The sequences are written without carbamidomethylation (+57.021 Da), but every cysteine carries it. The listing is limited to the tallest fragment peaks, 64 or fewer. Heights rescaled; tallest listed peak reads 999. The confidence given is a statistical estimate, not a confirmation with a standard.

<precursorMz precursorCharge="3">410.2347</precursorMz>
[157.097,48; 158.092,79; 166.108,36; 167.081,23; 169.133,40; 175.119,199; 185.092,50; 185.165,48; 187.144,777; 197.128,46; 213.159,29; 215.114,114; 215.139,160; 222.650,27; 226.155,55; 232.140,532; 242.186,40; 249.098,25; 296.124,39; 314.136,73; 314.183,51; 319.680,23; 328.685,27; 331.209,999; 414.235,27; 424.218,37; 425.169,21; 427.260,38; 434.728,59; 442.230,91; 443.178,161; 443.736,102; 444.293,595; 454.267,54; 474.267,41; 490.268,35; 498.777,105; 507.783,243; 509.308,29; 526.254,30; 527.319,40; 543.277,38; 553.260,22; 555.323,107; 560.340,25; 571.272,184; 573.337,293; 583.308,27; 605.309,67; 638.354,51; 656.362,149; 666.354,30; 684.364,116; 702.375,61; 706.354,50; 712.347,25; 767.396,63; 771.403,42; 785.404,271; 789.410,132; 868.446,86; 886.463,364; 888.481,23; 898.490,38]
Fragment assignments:
157.097	int VG
158.092	y_1-NH3
166.108	y_3++
167.081	int PS-H2O
175.119	y_1
185.092	int PS
185.165	int LV-CO
187.144	a_2
197.128	b_2-H2O
213.159	int LV
215.114	y_2-NH3
215.139	b_2
222.650	y_4++
226.155	int KP
232.140	y_2
242.186	int LK
296.124	int PSE-H2O
314.136	int PSE
314.183	y_3-NH3
319.680	b_6-H2O++
328.685	b_6++
331.209	y_3
434.728	y_8-H2O++
442.230	int KPSE
443.178	int PSEE
443.736	y_8++
444.293	y_4
498.777	y_9-H2O++
507.783	y_9++
509.308	b_5-H2O
527.319	b_5
555.323	y_5-H2O
573.337	y_5
638.354	b_6-H2O
656.362	b_6
684.364	y_6-H2O
702.375	y_6
767.396	b_7-H2O
771.403	y_7-H2O
785.404	b_7
789.410	y_7
868.446	y_8-H2O
886.463	y_8
898.490	b_8
Peptide matches: {"TLKPSEELVGR": "99%"}
Mass error: -0.0 ppm | Share of listed intensity explained: 89% | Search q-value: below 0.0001 | Protein: Alkyl hydroperoxide reductase C (ahpC1, O66779) | Organism: Aquifex aeolicus | Neutral mass: 1227.682 Da | Residues the ladder does not order: T1-L2

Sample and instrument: Taxon: Aquifex aeolicus. Peptides were generated by digestion with trypsin. Note that the data were acquired on Q Exactive with HCD fragmentation.